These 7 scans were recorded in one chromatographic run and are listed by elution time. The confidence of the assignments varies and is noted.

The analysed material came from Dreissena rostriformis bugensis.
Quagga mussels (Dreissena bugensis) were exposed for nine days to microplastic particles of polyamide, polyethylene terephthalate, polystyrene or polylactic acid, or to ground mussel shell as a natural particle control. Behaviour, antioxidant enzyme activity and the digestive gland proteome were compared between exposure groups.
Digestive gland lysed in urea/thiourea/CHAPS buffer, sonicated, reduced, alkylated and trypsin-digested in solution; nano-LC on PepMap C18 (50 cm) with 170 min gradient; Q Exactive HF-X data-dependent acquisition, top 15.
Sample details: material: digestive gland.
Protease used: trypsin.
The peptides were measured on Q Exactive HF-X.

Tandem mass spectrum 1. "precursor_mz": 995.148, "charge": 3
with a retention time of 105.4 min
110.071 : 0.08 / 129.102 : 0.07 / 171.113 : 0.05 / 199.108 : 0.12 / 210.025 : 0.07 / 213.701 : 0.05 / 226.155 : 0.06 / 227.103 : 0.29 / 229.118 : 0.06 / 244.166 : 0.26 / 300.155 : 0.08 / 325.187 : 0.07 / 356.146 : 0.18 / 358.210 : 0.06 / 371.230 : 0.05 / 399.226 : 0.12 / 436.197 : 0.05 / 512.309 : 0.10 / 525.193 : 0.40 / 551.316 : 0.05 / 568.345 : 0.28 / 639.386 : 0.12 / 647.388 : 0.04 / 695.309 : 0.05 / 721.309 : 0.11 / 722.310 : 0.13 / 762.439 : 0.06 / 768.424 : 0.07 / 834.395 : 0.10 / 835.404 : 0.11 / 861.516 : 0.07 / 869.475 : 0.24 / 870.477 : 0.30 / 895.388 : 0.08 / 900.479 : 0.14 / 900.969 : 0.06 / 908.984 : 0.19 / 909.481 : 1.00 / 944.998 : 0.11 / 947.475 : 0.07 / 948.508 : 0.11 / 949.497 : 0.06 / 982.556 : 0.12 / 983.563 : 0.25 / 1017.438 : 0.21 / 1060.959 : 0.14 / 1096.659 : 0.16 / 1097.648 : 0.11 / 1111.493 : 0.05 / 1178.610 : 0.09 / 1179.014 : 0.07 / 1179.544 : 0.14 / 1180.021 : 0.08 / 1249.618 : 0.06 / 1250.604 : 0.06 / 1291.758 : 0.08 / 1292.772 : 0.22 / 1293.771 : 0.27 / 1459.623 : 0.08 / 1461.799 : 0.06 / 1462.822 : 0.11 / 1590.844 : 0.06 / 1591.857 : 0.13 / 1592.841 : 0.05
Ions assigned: y3 at 436.197, y8 at 895.388, y13 at 1459.623, y18++ at 1017.438, y19++ at 1060.959, y21++ at 1179.014, b2 at 229.118, b3 at 300.155, b4 at 399.226, b5 at 512.309, b7 at 762.439, b8 at 861.516, y13-H2O++ at 721.309, a4 at 371.230, imm(H) at 110.071
First choice: LDAVLIHVSPPDQHGFC(+57.02)SLGTSVDC(+57.02)TR as its M+2 isotope
P(correct): 0.90
Competing matches: -
Share of listed intensity explained: 16%
Protein: Acetyl-CoA hydrolase (DPMN_118906, A0A9D4JRH9)

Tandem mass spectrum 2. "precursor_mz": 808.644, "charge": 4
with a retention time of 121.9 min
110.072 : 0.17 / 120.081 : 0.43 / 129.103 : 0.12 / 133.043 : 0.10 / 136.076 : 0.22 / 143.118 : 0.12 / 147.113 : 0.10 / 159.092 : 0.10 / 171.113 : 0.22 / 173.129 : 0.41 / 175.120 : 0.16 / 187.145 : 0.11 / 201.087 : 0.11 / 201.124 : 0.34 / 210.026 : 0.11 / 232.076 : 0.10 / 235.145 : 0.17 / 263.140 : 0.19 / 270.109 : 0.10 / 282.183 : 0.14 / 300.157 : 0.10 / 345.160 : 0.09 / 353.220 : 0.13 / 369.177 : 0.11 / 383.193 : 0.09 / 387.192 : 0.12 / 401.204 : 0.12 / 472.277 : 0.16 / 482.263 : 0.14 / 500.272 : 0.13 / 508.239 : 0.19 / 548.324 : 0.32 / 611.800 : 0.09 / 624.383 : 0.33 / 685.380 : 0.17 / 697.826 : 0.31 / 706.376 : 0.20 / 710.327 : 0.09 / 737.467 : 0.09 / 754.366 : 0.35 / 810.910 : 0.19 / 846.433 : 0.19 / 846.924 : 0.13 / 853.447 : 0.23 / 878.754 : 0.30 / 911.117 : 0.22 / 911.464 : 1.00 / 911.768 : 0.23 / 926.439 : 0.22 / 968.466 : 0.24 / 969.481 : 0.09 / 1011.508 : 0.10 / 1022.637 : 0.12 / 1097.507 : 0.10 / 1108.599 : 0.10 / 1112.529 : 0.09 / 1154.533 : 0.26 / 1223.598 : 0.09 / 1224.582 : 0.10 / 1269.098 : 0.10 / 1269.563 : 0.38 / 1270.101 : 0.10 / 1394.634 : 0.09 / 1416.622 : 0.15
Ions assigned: y1 at 175.120, y4 at 548.324, y5 at 685.380, y7 at 911.464, y10++ at 611.800, y12 at 1394.634, y12++ at 697.826, y13++ at 754.366, y14++ at 810.910, y15++ at 846.433, y16++ at 926.439, y18++ at 1011.508, y20++ at 1112.529, y23++ at 1269.098, y24+++ at 878.754, y25+++ at 911.117, b2 at 171.113, b3 at 300.157, b4 at 387.192, b5 at 500.272, b4-H2O at 369.177, b5-H2O at 482.263, a2 at 143.118, a5 at 472.277, SL-CO internal at 173.129, AE internal at 201.087, SL internal at 201.124, C(+57.02)A internal at 232.076, IC(+57.02)A internal at 345.160, AESL internal at 401.204, PPPTD internal at 508.239, imm(H) at 110.072, imm(C(cam)) at 133.043, imm(Y) at 136.076
First choice: VAESLPPPTDMAGIC(+57.02)AILGDSSHPEHPIYR as its M+1 isotope
P(correct): 0.99
Competing matches: -
Share of listed intensity explained: 59%
Protein: Peptidase C45 hydrolase domain-containing protein (DPMN_192296, A0A9D3Y390)

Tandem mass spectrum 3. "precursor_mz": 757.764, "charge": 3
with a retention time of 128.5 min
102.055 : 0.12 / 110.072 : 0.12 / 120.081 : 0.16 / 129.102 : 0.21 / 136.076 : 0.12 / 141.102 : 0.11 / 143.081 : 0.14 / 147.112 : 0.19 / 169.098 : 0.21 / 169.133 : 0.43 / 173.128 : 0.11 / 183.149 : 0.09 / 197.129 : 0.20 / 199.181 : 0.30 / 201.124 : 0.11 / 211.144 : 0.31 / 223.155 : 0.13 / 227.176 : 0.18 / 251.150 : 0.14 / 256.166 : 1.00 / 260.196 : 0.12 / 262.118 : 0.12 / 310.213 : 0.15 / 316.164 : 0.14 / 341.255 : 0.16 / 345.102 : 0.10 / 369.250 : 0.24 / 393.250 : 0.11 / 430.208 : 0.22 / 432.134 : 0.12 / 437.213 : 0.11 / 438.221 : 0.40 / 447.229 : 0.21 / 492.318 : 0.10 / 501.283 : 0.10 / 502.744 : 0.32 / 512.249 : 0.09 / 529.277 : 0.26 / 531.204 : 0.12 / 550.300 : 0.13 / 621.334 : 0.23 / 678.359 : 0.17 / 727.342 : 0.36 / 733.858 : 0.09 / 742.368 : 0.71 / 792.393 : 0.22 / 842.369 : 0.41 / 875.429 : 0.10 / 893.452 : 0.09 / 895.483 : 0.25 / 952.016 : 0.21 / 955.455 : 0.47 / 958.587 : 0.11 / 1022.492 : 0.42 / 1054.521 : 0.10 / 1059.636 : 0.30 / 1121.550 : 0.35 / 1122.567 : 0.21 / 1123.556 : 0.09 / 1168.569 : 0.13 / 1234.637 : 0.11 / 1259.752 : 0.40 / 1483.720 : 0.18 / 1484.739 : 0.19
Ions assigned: y1 at 147.112, y2 at 260.196, y9 at 958.587, y10 at 1059.636, y12 at 1259.752, y17++ at 895.483, y18++ at 952.016, b2 at 143.081, b3 at 256.166, b4 at 369.250, y1-H2O at 129.102, a4 at 341.255, DDN internal at 345.102, SDDN internal at 432.134
First choice: AALILSDDNVSITGDKIATILK
P(correct): 0.90
Competing matches: -
Share of listed intensity explained: 26%
Protein: Large ribosomal subunit protein P1 (DPMN_183119, A0A9D4DGM2)

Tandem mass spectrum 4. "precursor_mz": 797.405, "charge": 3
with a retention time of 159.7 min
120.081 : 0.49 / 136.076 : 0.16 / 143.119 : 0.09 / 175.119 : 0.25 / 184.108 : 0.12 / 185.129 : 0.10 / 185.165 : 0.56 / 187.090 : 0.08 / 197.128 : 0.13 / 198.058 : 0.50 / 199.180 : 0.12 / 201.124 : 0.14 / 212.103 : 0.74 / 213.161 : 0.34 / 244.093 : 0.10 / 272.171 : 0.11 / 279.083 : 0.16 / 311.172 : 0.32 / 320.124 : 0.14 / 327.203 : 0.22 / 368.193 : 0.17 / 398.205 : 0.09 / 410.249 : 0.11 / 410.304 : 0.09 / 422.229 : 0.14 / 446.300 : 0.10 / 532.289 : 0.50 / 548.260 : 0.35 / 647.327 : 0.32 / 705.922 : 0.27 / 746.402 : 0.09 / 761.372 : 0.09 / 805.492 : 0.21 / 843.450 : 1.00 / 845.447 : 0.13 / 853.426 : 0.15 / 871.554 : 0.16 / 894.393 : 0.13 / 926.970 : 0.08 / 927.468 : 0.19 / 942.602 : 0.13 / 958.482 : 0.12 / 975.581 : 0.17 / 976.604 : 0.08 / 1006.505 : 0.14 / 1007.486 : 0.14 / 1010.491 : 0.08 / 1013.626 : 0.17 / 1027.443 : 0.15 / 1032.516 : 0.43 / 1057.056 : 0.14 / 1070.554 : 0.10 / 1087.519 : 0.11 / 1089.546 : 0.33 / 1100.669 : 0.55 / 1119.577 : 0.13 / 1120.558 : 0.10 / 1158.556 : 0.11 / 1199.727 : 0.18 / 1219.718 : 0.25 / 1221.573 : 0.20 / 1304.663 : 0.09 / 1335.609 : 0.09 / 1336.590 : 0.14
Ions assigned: y1 at 175.119, y4 at 548.260, y5 at 647.327, y6 at 746.402, y7 at 843.450, y7++ at 422.229, y8 at 958.482, y9 at 1087.519, y10 at 1158.556, y13++ at 761.372, y15++ at 853.426, y16++ at 926.970, y18++ at 1032.516, y19++ at 1089.546, b2 at 213.161, b3 at 327.203, b9 at 1006.505, b10 at 1119.577, a2 at 185.165, NP-CO internal at 184.108, AI internal at 185.129, PV internal at 197.128, NP internal at 212.103, VNP internal at 311.172, imm(F) at 120.081
First choice: LVNPNFAIDLIAEDPVVVC(+57.02)NR and a sodium ion in place of a proton (+21.982 Da), position not fixed by the fragments
P(correct): 0.90
Competing matches: -
Protein: Zinc finger CHCC-type domain-containing protein (DPMN_035591, A0A9D4M7U7)

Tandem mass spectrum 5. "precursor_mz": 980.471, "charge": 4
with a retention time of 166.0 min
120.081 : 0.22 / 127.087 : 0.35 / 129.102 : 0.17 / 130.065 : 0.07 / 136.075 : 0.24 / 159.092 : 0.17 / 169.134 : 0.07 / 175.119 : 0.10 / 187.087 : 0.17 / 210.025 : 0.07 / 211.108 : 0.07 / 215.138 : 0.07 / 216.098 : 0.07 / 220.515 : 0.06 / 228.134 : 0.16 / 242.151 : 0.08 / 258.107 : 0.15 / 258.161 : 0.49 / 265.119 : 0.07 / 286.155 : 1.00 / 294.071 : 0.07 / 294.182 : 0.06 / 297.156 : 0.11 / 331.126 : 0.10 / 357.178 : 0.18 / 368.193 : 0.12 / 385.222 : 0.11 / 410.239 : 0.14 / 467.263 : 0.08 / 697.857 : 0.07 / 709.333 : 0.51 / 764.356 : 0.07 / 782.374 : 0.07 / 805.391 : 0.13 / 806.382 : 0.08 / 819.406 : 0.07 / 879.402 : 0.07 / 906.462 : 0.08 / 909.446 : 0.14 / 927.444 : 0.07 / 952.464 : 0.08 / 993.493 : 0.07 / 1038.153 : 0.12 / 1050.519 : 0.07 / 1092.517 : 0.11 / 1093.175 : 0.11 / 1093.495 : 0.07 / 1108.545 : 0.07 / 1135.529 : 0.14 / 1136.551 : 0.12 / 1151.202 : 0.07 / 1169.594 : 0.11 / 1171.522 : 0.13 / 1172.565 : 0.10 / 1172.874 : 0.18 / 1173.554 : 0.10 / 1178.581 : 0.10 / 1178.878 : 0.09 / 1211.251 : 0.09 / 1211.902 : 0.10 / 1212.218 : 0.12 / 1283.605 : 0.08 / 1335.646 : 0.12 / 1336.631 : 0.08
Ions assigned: y2 at 294.182, y6 at 709.333, y8 at 909.446, y10 at 1171.522, y13++ at 764.356, y27+++ at 1038.153, y28+++ at 1092.517, y29+++ at 1135.529, y31+++ at 1211.251, b2 at 286.155, b3 at 385.222, b6 at 805.391, b11 at 1335.646, y1-H2O at 129.102, a2 at 258.161, SQ internal at 216.098, VQ internal at 228.134, QE internal at 258.107, SQD internal at 331.126, VQE internal at 357.178, imm(F) at 120.081, imm(Y) at 136.075, imm(W) at 159.092
First choice: VWVQEYSQDLSELEKDVQNVKDIM(+15.99)DSLPTGC(+57.02)FK as its M+2 isotope
P(correct): 0.50
Competing matches: VWVQEYSQDLSELEKDVQN(+0.98)VKDIM(+15.99)DSLPTGC(+57.02)FK as its M+1 isotope (0.30); VWVQEYSQDLSELEKDVQ(+0.98)NVKDIM(+15.99)DSLPTGC(+57.02)FK as its M+1 isotope (0.05)

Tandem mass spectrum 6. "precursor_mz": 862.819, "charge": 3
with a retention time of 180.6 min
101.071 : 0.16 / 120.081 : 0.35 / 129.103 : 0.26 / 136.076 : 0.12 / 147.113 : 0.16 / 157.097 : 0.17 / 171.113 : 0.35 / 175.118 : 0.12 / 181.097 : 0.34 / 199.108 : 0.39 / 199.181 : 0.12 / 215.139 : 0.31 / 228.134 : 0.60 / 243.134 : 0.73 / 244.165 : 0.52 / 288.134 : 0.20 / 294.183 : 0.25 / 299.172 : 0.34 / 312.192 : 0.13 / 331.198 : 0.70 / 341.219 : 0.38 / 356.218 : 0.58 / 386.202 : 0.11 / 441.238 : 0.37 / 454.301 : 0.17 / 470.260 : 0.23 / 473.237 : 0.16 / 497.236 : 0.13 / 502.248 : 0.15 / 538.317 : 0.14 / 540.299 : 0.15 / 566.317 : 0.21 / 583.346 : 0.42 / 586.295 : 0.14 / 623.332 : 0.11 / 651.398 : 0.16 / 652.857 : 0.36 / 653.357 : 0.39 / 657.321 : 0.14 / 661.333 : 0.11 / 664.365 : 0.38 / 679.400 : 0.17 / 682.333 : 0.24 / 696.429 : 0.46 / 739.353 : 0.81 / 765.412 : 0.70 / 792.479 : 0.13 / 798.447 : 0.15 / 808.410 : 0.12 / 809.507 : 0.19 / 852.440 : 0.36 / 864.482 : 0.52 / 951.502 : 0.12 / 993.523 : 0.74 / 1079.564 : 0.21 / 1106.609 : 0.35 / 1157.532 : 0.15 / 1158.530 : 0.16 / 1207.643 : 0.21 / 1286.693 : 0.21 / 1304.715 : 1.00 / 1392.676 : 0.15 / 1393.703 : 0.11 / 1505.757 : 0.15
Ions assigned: y1 at 147.113, y2 at 244.165, y3 at 331.198, y6 at 664.365, y7 at 765.412, y8 at 864.482, y9 at 993.523, y10 at 1106.609, y12 at 1304.715, y12++ at 652.857, b2 at 243.134, b3 at 356.218, b5 at 583.346, b6 at 696.429, b7 at 809.507, y1-H2O at 129.103, y3-H2O++ at 157.097, y12-H2O at 1286.693, b5-NH3 at 566.317, b6-NH3 at 679.400, b7-NH3 at 792.479, a2 at 215.139, GL internal at 171.113, PT-H2O internal at 181.097, PT internal at 199.108, IN internal at 228.134, LPT-H2O internal at 294.183, LPT internal at 312.192, LIN internal at 341.219, QSGL internal at 386.202, LINL internal at 454.301, ELIN internal at 470.260, PTIEV internal at 540.299, imm(Q) at 101.071, imm(F) at 120.081, y12++ isotope at 653.357
First choice: IELINLLSQSGLPTIEVTSFVSPK as its M+1 isotope
P(correct): 0.98
Competing matches: -
Share of listed intensity explained: 71%
Protein: hydroxymethylglutaryl-CoA lyase (DPMN_072032, A0A9D3Z3R7)

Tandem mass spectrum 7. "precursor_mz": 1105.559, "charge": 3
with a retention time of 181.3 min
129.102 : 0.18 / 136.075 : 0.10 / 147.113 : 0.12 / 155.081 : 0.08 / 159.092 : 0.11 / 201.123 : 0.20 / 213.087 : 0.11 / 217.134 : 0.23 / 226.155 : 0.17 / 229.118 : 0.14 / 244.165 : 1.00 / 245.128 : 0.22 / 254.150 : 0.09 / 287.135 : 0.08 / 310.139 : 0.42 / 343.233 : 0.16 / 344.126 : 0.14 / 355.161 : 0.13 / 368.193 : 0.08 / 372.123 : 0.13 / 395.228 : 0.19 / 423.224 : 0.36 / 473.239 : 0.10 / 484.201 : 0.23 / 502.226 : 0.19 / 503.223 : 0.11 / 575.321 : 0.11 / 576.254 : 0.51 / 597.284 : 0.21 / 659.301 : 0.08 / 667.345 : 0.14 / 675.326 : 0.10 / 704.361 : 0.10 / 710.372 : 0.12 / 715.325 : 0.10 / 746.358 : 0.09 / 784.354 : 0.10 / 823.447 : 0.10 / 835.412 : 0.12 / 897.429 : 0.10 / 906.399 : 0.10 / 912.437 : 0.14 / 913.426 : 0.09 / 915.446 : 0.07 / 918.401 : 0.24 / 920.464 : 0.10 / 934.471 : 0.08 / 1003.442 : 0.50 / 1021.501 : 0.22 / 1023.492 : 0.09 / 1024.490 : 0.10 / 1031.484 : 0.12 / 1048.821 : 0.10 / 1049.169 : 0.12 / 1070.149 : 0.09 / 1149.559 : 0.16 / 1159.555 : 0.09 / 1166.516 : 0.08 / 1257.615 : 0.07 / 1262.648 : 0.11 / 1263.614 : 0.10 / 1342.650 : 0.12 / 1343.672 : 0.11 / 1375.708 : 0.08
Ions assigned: y1 at 147.113, y2 at 244.165, y3 at 343.233, y5 at 575.321, y6 at 704.361, y7 at 835.412, y8 at 934.471, y9 at 1021.501, y10 at 1149.559, y11 at 1262.648, b3 at 287.135, b7 at 715.325, b9 at 915.446, b13 at 1342.650, y1-H2O at 129.102, y2-H2O at 226.155, b4-H2O at 368.193, b8-H2O at 784.354, b9-H2O at 897.429, PEQ internal at 355.161, PEQE internal at 484.201, PEQEI internal at 597.284, PEQEIL internal at 710.372
First choice: GQTVEEASIAENLPEQEILIQSVMETMVPK as its M+1 isotope
P(correct): 0.99
Competing matches: -
Share of listed intensity explained: 38%
Protein: Dynein heavy chain, cytoplasmic (DPMN_093307, A0A9D4R1R3)